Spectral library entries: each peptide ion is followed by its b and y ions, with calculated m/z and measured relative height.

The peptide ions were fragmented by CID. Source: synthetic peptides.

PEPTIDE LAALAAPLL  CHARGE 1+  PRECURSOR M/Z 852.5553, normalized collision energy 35
[256.166,1%] = b3
[342.239,13%] = y3
[369.250,2%] = b4
[413.276,13%] = y4
[440.287,12%] = b5
[484.313,5%] = y5
[511.324,100%] = b6
[597.397,4%] = y6
[608.377,9%] = b7
[668.434,9%] = y7
[721.461,32%] = b8
[739.471,16%] = y8

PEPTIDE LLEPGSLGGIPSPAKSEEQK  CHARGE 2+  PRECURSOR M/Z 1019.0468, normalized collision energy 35
[404.214,1%] = y3
[510.292,1%] = b5
[533.257,3%] = y4
[597.324,2%] = b6
[607.325,3%] = y11^2
[620.289,8%] = y5
[664.346,2%] = y13^2
[709.406,2%] = b15^2
[710.408,4%] = b7
[720.888,1%] = y14^2
[748.384,5%] = y6
[764.404,2%] = y15^2
[767.430,2%] = b8
[792.915,2%] = y16^2
[817.443,2%] = b17^2
[819.421,4%] = y7
[824.451,9%] = b9
[841.441,93%] = y17^2
[881.965,2%] = b18^2
[905.963,23%] = y18^2
[916.473,23%] = y8
[937.535,29%] = b10
[945.994,4%] = b19^2
[962.505,8%] = y19^2
[1003.505,16%] = y9
[1034.588,2%] = b11
[1100.558,100%] = y10
[1121.620,5%] = b12
[1213.642,5%] = y11
[1218.673,7%] = b13
[1270.664,7%] = y12
[1289.710,2%] = b14
[1327.685,25%] = y13
[1417.805,2%] = b15
[1440.769,5%] = y14
[1504.837,1%] = b16
[1527.801,2%] = y15
[1584.823,1%] = y16
[1633.880,3%] = b17
[1681.875,8%] = y17
[1762.922,5%] = b18
[1810.918,2%] = y18
[1890.981,2%] = b19

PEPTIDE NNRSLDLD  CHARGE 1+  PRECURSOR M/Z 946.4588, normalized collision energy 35
[385.194,3%] = b3
[472.226,2%] = b4
[585.310,3%] = b5
[700.337,100%] = b6
[718.373,4%] = y6
[813.421,20%] = b7
[832.416,2%] = y7

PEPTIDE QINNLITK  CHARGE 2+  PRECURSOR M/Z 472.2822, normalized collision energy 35
[147.113,23%] = y1
[242.150,14%] = b2
[248.160,100%] = y2
[294.689,3%] = y5^2
[351.711,24%] = y6^2
[356.193,3%] = b3
[361.245,64%] = y3
[408.253,12%] = y7^2
[474.329,3%] = y4
[583.320,3%] = b5
[588.372,36%] = y5
[696.404,10%] = b6
[702.414,87%] = y6
[797.452,27%] = b7
[815.499,3%] = y7

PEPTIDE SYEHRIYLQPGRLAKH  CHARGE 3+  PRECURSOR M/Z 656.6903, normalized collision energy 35
[389.738,1%] = y7^2
[475.230,2%] = b7^2
[531.772,2%] = b8^2
[595.801,5%] = b9^2
[624.394,1%] = y5
[726.433,1%] = y12^2
[778.468,7%] = y7
[794.963,3%] = y13^2
[842.950,2%] = b14^2
[859.484,3%] = y14^2
[906.997,100%] = b15^2
[1062.537,1%] = b8

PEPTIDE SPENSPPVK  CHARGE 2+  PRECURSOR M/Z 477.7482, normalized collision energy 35
[147.113,9%] = y1
[185.092,15%] = b2
[246.181,5%] = y2
[314.135,15%] = b3
[343.234,18%] = y3
[385.706,6%] = y7^2
[428.178,16%] = b4
[434.232,100%] = y8^2
[440.287,63%] = y4
[515.210,21%] = b5
[527.319,34%] = y5
[612.262,4%] = b6
[641.362,45%] = y6
[709.315,2%] = b7
[770.404,37%] = y7
[808.384,30%] = b8
[867.457,1%] = y8